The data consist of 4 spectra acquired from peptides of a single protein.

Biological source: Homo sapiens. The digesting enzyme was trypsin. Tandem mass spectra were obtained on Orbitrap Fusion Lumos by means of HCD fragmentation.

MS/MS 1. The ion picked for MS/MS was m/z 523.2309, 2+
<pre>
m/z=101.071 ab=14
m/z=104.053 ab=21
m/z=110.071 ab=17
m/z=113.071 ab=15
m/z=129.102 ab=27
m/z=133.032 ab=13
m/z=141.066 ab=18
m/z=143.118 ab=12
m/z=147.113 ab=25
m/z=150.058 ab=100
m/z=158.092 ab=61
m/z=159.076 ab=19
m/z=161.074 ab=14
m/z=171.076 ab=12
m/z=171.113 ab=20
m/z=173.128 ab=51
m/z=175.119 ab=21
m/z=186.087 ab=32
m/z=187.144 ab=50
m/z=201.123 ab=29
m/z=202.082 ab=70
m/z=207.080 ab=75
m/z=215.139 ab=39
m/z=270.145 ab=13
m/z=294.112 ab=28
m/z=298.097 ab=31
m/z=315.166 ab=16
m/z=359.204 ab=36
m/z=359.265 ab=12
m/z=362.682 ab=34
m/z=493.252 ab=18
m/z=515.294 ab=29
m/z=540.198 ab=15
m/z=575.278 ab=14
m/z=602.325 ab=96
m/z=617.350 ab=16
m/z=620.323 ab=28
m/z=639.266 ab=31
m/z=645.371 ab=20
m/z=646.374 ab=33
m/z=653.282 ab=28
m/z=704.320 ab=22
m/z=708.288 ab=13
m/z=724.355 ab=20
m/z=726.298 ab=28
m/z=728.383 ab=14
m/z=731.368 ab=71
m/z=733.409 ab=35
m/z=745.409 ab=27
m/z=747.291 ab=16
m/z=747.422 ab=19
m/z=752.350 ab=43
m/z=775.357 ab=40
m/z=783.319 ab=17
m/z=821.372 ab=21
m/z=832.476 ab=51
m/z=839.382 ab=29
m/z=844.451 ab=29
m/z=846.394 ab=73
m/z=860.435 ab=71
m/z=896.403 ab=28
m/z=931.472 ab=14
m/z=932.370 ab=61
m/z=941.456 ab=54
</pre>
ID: IGQGHC[Carbamidomethyl]VSGM
Estimated confidence: 99%
Fragment ions: 101.071 = immonium Q; 104.053 = immonium M; 110.071 = immonium H; 143.118 = a2; 150.058 = y1; 171.113 = b2; 207.080 = y2; 294.112 = y3; 493.252 = b5; 653.282 = b6; 724.355 = a7; 747.291 = y7; 752.350 = b7; 821.372 = b8-H2O; 839.382 = b8; 896.403 = b9; 932.370 = y9

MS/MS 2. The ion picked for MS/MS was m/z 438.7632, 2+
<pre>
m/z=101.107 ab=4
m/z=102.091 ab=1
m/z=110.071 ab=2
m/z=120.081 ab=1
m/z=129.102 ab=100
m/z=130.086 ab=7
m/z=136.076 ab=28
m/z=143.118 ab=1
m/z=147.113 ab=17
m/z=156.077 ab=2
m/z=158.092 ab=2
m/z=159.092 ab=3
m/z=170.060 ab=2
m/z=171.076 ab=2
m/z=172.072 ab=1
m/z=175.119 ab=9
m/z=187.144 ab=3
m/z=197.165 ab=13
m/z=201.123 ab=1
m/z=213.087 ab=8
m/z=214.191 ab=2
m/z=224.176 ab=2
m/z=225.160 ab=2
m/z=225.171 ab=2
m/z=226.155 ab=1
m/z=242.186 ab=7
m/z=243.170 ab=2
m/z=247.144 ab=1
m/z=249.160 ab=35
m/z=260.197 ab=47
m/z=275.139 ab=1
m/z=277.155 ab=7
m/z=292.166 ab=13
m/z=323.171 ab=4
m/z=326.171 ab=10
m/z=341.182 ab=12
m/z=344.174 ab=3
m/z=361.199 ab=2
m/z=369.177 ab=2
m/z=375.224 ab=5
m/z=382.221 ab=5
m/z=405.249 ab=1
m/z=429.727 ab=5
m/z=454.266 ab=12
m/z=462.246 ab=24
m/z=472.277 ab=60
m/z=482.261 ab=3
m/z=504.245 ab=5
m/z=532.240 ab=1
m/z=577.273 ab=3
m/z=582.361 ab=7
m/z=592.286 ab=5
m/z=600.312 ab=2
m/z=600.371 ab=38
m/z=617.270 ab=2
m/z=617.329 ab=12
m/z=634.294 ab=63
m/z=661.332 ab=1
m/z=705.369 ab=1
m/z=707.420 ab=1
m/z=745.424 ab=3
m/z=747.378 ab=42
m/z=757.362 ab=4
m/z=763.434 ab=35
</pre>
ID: IYKPDLK
Estimated confidence: 99%
Fragment ions: 101.107 = immonium K; 129.102 = y1-H2O; 130.086 = y1-NH3; 136.076 = immonium Y; 147.113 = y1; 213.087 = internal PD; 226.155 = internal KP; 242.186 = y2-H2O; 243.170 = y2-NH3; 249.160 = a2; 260.197 = y2; 277.155 = b2; 292.166 = internal YK; 326.171 = internal PDL; 341.182 = internal KPD; 375.224 = y3; 382.221 = y6²⁺; 405.249 = b3; 454.266 = y4-H2O; 472.277 = y4; 504.245 = internal YKPD; 582.361 = y5-H2O; 600.371 = y5; 617.329 = b5; 745.424 = y6-H2O; 763.434 = y6

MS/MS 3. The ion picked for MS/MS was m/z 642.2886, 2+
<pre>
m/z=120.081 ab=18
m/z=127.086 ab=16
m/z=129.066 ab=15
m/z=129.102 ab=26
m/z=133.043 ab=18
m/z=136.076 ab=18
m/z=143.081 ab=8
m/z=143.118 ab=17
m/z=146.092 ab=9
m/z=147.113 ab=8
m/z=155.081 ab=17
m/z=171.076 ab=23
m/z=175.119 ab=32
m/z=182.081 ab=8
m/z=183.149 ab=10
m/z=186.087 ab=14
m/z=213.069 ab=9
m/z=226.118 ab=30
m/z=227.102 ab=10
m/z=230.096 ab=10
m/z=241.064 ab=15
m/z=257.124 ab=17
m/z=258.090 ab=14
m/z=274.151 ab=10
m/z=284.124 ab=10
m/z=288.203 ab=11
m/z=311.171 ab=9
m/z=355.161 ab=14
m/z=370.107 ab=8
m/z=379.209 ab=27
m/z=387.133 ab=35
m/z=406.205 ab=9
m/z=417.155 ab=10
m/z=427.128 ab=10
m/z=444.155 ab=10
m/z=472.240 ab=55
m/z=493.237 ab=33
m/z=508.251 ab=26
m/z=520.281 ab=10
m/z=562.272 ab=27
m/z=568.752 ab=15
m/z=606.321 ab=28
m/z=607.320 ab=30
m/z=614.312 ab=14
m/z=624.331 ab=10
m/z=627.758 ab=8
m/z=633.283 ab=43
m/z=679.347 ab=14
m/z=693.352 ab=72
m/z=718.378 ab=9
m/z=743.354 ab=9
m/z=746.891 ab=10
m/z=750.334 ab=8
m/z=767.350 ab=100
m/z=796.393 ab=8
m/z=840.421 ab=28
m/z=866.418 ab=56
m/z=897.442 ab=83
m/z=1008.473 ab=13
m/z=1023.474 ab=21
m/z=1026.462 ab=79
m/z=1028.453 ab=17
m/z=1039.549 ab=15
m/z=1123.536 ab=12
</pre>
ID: C[Carbamidomethyl]PEGFSLSSSGR
Estimated confidence: 99%
Fragment ions: 120.081 = immonium F; 133.043 = a1; 175.119 = y1; 230.096 = a2; 258.090 = b2; 284.124 = internal PEG; 387.133 = b3; 406.205 = y4; 444.155 = b4; 493.237 = y5; 562.272 = y11²⁺; 606.321 = y6; 633.283 = prec-H2O²⁺; 693.352 = y7; 840.421 = y8; 897.442 = y9; 1008.473 = y10-H2O; 1123.536 = y11

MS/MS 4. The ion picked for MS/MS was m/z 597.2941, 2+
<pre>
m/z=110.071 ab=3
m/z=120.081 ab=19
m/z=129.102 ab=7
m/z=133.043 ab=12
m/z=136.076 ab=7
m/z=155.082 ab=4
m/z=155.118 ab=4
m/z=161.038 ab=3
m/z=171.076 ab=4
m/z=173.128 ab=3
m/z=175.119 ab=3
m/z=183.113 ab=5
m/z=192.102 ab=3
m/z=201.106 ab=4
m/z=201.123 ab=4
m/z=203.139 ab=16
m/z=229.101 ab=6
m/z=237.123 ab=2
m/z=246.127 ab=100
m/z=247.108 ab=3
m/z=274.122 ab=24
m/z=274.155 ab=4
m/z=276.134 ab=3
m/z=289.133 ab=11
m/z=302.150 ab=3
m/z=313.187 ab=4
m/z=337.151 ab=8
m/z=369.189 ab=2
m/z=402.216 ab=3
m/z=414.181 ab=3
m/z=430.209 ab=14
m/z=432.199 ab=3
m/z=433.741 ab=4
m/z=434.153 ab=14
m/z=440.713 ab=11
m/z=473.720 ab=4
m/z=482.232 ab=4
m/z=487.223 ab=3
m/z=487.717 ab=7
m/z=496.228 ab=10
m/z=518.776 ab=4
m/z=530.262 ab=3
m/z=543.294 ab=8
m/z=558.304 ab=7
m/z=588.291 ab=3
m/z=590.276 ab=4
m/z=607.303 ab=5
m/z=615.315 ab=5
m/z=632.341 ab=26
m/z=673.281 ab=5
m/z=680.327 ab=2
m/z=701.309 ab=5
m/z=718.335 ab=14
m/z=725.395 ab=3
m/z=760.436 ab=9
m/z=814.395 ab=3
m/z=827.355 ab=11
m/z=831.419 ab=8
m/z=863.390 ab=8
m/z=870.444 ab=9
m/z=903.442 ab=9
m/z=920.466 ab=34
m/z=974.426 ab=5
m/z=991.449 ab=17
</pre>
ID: C[Carbamidomethyl]IC[Carbamidomethyl]KPGFQLA
Estimated confidence: 99%
Fragment ions: 120.081 = immonium F; 133.043 = a1; 155.082 = internal PG; 203.139 = y2; 246.127 = a2; 274.122 = b2; 276.134 = internal FQ; 289.133 = internal C[Carbamidomethyl]K; 302.150 = internal PGF; 313.187 = y3-H2O; 402.216 = internal IC[Carbamidomethyl]K; 430.209 = internal PGFQ; 432.199 = b7²⁺; 434.153 = b3; 487.223 = b8-H2O²⁺; 487.717 = b8-NH3²⁺; 496.228 = b8²⁺; 543.294 = internal PGFQL; 588.291 = prec-H2O²⁺; 615.315 = y6-NH3; 632.341 = y6; 760.436 = y7; 863.390 = b7; 903.442 = y8-NH3; 920.466 = y8; 974.426 = b8-NH3; 991.449 = b8

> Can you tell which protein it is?
Fibrillin-1 (FBN1, P35555).